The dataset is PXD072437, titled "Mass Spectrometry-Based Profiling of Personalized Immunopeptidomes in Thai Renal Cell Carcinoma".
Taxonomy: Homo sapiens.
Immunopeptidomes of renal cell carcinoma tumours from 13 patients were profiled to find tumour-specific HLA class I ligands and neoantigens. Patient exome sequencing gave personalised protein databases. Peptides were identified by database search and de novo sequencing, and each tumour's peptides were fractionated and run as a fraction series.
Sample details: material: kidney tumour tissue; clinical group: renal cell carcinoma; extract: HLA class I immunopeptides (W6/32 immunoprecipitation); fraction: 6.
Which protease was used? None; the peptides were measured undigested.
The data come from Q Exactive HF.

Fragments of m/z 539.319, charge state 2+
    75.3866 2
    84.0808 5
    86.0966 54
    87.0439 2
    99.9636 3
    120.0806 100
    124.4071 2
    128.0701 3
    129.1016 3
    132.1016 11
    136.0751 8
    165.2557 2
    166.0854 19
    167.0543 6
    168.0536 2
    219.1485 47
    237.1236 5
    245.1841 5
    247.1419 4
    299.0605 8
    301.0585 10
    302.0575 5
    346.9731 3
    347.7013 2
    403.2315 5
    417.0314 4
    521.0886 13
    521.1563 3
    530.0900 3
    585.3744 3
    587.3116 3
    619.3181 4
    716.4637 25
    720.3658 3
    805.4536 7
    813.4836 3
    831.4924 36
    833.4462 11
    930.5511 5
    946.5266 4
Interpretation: FVDTRTLLL (0.99)
Mods: none; Explained intensity: 72%; Backbone bonds with an ion: 7 of 8; Protein: Collagen alpha-2(I) chain (COL1A2, P08123); Protein positions: 4-12; Observed mass: 1076.623 Da; Order taken from the database: T4-R5
Annotated peaks: 120.0806 imm(F), 86.0966 imm(L/I), 219.1485 a2, 831.4924 y7, 716.4637 y6, 833.4462 b7, 132.1016 y1, 805.4536 a7, 930.5511 y8, 245.1841 y2, 619.3181 b5, 946.5266 b8, 247.1419 b2, 720.3658 b6, 813.4836 y7-H2O